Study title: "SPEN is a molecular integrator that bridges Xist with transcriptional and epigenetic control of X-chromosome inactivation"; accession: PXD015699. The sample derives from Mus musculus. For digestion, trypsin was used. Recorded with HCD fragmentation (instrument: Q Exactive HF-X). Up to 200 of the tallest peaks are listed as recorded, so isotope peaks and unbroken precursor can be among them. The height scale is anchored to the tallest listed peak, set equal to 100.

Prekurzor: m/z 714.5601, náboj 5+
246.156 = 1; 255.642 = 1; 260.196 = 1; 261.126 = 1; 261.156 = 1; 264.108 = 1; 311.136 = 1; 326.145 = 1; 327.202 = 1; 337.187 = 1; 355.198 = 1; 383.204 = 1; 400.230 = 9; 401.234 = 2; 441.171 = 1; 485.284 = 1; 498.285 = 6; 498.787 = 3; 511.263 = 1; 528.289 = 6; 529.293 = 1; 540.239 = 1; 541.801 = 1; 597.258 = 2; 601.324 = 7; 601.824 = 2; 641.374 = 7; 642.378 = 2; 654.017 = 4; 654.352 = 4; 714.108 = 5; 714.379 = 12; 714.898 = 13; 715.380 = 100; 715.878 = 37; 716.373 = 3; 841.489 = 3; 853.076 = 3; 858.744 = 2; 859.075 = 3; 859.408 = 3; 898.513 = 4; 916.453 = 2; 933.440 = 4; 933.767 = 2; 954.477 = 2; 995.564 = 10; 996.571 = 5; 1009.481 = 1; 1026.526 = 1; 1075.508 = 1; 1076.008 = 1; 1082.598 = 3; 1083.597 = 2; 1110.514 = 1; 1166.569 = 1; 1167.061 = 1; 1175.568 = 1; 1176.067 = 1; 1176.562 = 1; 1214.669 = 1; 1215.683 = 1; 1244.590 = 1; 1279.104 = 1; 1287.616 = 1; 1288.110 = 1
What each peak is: y3 +PQR = 400.23; y4 +Q = 528.29; y5 +I = 641.37; y7 +SI = 841.49; y8 +G = 898.51; y9 +P = 995.56; y9²⁺ = 498.29; y10 +S = 1082.60; y10²⁺ = 541.80; y18²⁺ = 1026.53; b3 +SHT = 326.15; b4 +D = 441.17; b5 +V = 540.24; b6 +G = 597.26; b18²⁺ = 1075.51; b22²⁺ = 1287.62; b22³⁺ = 858.74; y3-NH3 = 383.20; y4-NH3 = 511.26; b19-NH3²⁺ = 1110.51; b22-NH3²⁺ = 1279.10; int. LSPG = 355.20; y3 13C = 401.23; y9²⁺ 13C = 498.79; y4 13C = 529.29; y5 13C = 642.38; b22³⁺ 13C = 859.08; b22³⁺ 13C2 = 859.41; y9 13C = 996.57; b18²⁺ 13C = 1076.01; y10 13C = 1083.60; b22²⁺ 13C = 1288.11
Best match: SHTDVGLLEYQHHPRDYTSHLSPGSIIQPQR
Probability correct: 90%
Modified residues: none
Molecular formula: C156H238N48O49
Precursor error: +0.9 ppm
Explained intensity: 29%
Cleavages seen: 13 of 30
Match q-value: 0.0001
Protein: Nuclear receptor corepressor 2 (Ncor2, Q9WU42)
Order not shown by the fragments: S1-T3, L7-H13, P14-T18, S19-L21, S25-I26, P29-R31